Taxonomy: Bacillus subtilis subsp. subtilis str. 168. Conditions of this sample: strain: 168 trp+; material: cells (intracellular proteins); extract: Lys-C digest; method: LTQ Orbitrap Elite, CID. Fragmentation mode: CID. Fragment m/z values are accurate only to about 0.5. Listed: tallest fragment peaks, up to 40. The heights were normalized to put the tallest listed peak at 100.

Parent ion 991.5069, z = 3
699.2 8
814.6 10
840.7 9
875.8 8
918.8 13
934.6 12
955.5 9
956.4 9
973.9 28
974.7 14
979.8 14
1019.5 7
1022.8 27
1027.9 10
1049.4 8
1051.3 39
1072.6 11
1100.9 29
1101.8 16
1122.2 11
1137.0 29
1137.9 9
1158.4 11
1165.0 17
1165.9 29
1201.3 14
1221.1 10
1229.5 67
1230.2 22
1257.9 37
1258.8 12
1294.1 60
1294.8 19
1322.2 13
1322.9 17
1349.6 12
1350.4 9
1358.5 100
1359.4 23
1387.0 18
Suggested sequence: SLEEGQEVSFE[+57.0215]IVEGNRGPQASNVVKL
Confidence: 0.20
Could also be: SLEEGQEVSFEIVE[+57.0215]GNRGPQASNVVKL (prob. 0.10); another sequence or form (prob. 0.70)
Measured neutral mass: 2971.499 Da
Annotated peaks (best match): y24-H2O(3+) = 875.8; y9 = 955.5; y19(2+) = 1051.3; y20(2+) = 1100.9; b20(2+) = 1122.2; y21(2+) = 1165.0; b22(2+) = 1201.3; y22(2+) = 1229.5; y23(2+) or b23(2+) = 1257.9; y24(2+) = 1322.2; y25(2+) = 1387.0